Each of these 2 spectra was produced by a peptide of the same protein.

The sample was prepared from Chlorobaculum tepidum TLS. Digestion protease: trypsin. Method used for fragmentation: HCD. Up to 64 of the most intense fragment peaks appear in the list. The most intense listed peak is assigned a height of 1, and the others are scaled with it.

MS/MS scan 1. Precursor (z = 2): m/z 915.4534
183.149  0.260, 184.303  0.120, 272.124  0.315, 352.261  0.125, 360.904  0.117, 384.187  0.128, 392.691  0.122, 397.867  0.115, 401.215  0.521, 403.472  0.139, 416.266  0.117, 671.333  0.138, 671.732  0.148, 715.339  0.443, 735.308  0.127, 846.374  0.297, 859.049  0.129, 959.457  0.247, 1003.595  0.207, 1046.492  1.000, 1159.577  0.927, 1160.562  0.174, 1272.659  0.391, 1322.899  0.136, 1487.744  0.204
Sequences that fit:
1. GVDASQIISLMGQEPER	confident, 99%
Marked peaks: 272.124 b(3)+, 384.187 y(3)-NH3+, 401.215 y(3)+, 671.333 b(7)+, 715.339 y(6)+, 846.374 y(7)+, 959.457 y(8)+, 1046.492 y(9)+, 1159.577 y(10)+, 1272.659 y(11)+, 1487.744 y(13)+

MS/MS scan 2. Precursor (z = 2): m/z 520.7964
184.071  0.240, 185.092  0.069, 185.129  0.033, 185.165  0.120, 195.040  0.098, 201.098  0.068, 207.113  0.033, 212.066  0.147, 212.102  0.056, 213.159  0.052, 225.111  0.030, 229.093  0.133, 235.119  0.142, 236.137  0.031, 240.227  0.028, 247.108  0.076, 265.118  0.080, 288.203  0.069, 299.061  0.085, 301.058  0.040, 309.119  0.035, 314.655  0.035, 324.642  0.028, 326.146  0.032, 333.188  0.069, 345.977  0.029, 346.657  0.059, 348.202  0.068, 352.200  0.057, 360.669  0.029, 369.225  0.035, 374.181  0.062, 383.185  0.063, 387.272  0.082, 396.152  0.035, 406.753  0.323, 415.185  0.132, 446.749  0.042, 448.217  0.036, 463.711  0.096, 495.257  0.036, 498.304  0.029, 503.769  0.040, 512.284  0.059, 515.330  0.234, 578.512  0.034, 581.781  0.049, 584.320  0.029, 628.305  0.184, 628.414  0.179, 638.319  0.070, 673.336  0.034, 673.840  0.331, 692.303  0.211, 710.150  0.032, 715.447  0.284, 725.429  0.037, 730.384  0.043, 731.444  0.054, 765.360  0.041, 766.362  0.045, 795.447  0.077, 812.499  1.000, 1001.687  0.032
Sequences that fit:
1. NNPSIQVLR	confident, 99%
Marked peaks: 185.092 int. PS, 185.165 int. VL-CO, 201.098 a(2)+, 212.066 b(2)-NH3+, 212.102 int. NP, 213.159 int. VL, 229.093 b(2)+, 288.203 y(2)+, 309.119 b(3)-NH3+, 326.146 b(3)+, 387.272 y(3)+, 396.152 b(4)-NH3+, 406.753 y(7)++, 498.304 y(4)-NH3+, 512.284 prec-NH3++, 515.330 y(4)+, 628.414 y(5)+, 715.447 y(6)+, 812.499 y(7)+

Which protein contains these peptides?
ATPase AAA-type core domain-containing protein (CT0993, Q8KDQ2).

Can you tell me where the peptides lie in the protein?
GVDASQIISLMGQEPER (316-332), NNPSIQVLR (539-547).

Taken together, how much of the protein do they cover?
They cover 4% of the protein, 26 of its 585 residues.